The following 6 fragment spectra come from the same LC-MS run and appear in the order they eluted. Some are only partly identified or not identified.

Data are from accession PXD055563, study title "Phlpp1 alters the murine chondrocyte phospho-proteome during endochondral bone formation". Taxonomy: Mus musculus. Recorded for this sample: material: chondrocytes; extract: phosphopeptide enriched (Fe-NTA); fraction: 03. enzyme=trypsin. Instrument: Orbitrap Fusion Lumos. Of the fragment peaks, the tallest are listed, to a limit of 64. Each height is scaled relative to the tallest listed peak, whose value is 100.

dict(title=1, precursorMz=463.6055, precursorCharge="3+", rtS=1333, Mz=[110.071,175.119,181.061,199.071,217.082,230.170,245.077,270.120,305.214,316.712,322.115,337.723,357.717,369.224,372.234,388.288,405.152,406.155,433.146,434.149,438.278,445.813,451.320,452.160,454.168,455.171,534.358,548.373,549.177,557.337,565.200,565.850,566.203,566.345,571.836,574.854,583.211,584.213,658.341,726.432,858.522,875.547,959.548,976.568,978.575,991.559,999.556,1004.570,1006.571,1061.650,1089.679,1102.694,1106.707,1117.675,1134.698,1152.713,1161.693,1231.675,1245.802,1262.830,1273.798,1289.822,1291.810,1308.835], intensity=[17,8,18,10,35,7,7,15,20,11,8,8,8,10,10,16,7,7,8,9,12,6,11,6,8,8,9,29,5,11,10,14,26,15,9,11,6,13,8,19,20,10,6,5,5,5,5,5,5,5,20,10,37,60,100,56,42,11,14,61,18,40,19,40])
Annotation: none
Peptide: no peptide assigned

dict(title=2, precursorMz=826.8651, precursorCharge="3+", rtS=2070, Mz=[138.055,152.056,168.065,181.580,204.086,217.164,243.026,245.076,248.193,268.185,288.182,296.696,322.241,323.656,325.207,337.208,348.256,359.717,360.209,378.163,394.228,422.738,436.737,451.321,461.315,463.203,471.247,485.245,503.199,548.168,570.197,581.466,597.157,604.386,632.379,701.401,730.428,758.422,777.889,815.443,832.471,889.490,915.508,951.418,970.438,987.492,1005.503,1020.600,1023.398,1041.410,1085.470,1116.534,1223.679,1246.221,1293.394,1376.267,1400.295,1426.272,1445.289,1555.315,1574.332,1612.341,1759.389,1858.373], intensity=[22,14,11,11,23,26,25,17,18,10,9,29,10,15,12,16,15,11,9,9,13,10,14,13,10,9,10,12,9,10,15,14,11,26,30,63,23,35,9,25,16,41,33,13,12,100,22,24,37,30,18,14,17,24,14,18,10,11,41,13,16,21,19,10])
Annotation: none
Peptide: unidentified

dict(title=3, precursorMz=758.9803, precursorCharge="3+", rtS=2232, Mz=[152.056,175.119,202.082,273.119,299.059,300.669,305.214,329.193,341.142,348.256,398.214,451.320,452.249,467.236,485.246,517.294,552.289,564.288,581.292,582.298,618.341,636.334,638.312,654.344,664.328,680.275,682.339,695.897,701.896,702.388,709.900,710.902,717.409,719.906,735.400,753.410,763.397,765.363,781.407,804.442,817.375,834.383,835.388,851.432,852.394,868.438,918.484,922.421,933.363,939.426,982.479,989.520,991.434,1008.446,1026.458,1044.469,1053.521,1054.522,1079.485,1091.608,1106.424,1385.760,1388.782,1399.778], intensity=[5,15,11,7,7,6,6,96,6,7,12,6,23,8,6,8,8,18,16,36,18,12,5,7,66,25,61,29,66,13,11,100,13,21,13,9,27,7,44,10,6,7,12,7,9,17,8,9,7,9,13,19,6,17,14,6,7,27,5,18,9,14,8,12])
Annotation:
175.119: y1
202.082: int. SN
273.119: int. SNA
305.214: tag ion
329.193: y3
398.214: y4-H3PO4
452.249: b1
485.246: y5-H3PO4
517.294: b2-CH4SO
581.292: b2
582.298: y6-H3PO4
618.341: b3-CH4SO
654.344: a3
664.328: b3-H2O
680.275: y6
682.339: b3
717.409: b4-CH4SO
753.410: a4
763.397: b4-H2O
781.407: b4
804.442: b5-CH4SO
868.438: b5
918.484: b6-CH4SO
982.479: b6
989.520: b7-CH4SO
1053.521: b7
Peptide: (tmtpro)-M(ox)ETVSNASS(ph)SSNPSS(ph)PGR - doubtful, 30%; or (tmtpro)-M(ox)ETVSNASSS(ph)SNPSS(ph)PGR - doubtful, 25%; or (tmtpro)-M(ox)ETVSNASSSS(ph)NPSS(ph)PGR - doubtful, 20%; or (tmtpro)-M(ox)ETVSNAS(ph)SSSNPSS(ph)PGR - doubtful, 15%
Taxon: Mus musculus

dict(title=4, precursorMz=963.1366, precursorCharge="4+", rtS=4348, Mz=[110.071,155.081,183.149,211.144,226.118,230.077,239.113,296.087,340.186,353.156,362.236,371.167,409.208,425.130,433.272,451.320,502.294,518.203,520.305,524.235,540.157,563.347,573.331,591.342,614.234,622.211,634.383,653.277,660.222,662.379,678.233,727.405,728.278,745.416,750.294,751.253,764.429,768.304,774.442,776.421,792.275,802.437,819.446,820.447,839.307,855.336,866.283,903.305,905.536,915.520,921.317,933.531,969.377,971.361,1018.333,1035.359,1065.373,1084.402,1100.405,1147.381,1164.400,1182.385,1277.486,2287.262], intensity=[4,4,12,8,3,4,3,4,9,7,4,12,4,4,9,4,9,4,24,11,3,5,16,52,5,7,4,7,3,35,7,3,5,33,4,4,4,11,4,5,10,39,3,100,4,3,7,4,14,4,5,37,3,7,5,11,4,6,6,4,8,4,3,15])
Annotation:
110.071: imm H
183.149: int. IP-CO
211.144: int. IP
230.077: int. ND
239.113: int. HT
340.186: int. PLE
353.156: y3-H2O
362.236: b1
371.167: y3
433.272: b2
502.294: b3-H2O
518.203: y4
520.305: b3
563.347: a4
573.331: b4-H2O
591.342: b4
614.234: y5-CH4SO
622.211: int. PLES(ph)D
634.383: a5
660.222: y5-H2O
662.379: b5
678.233: y5
728.278: y6-CH4SO
745.416: b6-H2O
751.253: int. PLES(ph)DE
792.275: y6
802.437: b7-H2O
820.447: b7
903.305: y7-H2O
905.536: a8
915.520: b8-H2O
921.317: y7
933.531: b8
971.361: y8-CH4SO
1018.333: y8-NH3
1035.359: y8
1100.405: y9-CH4SO
1147.381: y9-NH3
1164.400: y9
1277.486: y10
Peptide: (tmtpro)-GASAATGIPLES(ph)DEDSNDNDNDLENENC(cam)M(ox)HTN - tentative, 45%; or (tmtpro)-GASAATGIPLESDEDS(ph)NDNDNDLENENC(cam)M(ox)HTN - tentative, 40%
Taxon: Mus musculus

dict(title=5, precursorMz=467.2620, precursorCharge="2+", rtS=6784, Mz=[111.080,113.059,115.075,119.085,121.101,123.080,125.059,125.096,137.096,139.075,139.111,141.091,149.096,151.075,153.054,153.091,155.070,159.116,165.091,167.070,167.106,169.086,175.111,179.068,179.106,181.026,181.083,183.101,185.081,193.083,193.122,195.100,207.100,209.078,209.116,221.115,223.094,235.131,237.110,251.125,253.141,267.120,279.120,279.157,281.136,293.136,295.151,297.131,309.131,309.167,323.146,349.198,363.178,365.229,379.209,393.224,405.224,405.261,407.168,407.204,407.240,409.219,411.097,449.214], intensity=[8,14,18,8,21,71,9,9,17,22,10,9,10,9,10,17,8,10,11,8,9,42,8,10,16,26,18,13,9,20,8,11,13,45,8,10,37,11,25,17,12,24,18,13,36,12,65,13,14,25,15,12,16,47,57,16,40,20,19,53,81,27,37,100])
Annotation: none
Peptide: none found

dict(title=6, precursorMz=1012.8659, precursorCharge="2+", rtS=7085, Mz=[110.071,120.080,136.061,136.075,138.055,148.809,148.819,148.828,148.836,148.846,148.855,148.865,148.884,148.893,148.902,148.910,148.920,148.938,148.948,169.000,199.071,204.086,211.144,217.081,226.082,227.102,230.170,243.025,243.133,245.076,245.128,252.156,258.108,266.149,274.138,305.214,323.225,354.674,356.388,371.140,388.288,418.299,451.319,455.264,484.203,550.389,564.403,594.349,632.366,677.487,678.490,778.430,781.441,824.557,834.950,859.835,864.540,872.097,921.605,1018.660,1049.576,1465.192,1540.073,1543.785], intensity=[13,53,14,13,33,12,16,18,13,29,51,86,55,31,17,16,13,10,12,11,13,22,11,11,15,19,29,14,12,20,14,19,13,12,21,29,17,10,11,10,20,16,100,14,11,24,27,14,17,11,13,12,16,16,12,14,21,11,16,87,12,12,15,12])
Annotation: none
Peptide: unknown